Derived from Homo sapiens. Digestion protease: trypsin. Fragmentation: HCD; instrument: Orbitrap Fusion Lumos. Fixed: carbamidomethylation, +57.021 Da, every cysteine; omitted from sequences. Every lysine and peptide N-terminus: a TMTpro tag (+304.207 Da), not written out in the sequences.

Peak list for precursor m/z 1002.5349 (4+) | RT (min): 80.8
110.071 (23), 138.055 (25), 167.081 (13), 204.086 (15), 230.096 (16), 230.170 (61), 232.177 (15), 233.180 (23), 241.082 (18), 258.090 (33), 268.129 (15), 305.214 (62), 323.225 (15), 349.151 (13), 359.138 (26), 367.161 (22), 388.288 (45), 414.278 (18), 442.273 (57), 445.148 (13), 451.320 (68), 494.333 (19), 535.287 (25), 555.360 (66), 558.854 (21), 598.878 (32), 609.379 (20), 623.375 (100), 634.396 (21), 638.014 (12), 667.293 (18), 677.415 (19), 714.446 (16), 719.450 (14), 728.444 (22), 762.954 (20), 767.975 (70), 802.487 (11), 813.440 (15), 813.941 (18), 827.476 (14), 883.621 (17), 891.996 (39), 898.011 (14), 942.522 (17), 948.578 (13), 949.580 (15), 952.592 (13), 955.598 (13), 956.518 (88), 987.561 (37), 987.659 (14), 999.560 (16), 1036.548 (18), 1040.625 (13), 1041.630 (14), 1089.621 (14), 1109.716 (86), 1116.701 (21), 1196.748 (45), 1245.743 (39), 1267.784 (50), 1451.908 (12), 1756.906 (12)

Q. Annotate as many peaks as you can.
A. y1 +K (451.320), y2 +K (883.621), y4 +PE (1109.716), y5 +S (1196.748), y5^2+ (598.878), y6 +A (1267.784), y6^2+ (634.396), y8 +AI (1451.908), y13^2+ (999.560), b1 +H (442.273), b2 +I (555.360), b3 +K (987.659), b3^2+ (494.333), b4 +E (1116.701), b4^2+ (558.854), b5 +E (1245.743), b5^2+ (623.375), b7^2+ +PL (728.444), y9-18^2+ (767.975), y12-17^2+ (942.522), b8-98^2+ (762.954), b9-98^2+ (827.476), b10-98^2+ (891.996), b11-98^2+ (956.518), a1 (414.278), PC-28 internal (230.096), PC internal (258.090), PCT internal (359.138), imm. H (110.071), intact tag (305.214)

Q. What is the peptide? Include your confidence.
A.
1. HIKEEPLS[Phospho]EEEPCTSTAIASPEKK: firm, 99%

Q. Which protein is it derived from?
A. Nucleolar protein 58 (NOP58, Q9Y2X3), residues 495 to 518.

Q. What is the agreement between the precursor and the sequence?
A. By calculation the m/z is 1002.5352, which means an error of -0.3 ppm.